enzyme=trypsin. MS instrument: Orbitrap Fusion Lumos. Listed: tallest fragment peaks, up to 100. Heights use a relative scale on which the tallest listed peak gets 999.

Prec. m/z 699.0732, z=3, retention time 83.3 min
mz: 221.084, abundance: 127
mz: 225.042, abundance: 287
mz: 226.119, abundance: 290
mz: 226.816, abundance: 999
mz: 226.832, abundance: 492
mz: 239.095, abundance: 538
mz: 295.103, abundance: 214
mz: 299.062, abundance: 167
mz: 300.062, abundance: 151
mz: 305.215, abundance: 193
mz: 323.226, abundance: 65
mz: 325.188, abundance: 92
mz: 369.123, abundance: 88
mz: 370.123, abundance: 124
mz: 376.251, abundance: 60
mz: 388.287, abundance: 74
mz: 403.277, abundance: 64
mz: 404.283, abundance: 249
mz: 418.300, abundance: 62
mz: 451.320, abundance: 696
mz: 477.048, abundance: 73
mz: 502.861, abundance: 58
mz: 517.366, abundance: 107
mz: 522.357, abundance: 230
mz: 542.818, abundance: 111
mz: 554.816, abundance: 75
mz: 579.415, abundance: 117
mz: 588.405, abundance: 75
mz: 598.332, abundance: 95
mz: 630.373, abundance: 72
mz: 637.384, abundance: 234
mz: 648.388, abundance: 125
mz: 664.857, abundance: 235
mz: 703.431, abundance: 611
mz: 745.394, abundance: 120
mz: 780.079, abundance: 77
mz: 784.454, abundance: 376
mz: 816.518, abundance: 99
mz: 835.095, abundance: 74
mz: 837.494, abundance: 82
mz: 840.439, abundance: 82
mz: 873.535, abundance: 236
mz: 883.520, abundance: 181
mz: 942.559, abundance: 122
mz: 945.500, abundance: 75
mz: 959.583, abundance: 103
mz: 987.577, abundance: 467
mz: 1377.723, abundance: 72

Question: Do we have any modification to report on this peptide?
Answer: Yes. Reportable: a TMTpro tag on the N-terminus, deamidation on N12 and a TMTpro tag on K14.

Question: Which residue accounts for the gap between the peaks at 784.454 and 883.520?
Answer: The residue matching the gap of 99.066 is valine (V), residue mass 99.068.

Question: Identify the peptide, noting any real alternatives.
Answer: (tmtpro)-VLADIGNPQVFN(deam)AK(tmtpro) (prob. 99%)

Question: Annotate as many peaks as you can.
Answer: 451.320 y1, 522.357 y2, 637.384 y3, 784.454 y4, 883.520 y5, 554.816 y7 2+, 404.283 b1, 517.366 b2, 588.405 b3, 703.431 b4, 816.518 b5, 873.535 b6, 987.577 b7, 959.583 a7, 325.188 internal PQV, 305.215 tag ion

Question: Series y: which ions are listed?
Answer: y1, y2, y3, y4, y5 and y7.

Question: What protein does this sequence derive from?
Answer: Lipoprotein (Bd3070, Q6MIS8), residues 46 to 59.

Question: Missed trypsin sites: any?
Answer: Count: 0.

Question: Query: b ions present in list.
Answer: b1, b2, b3, b4, b5, b6 and b7.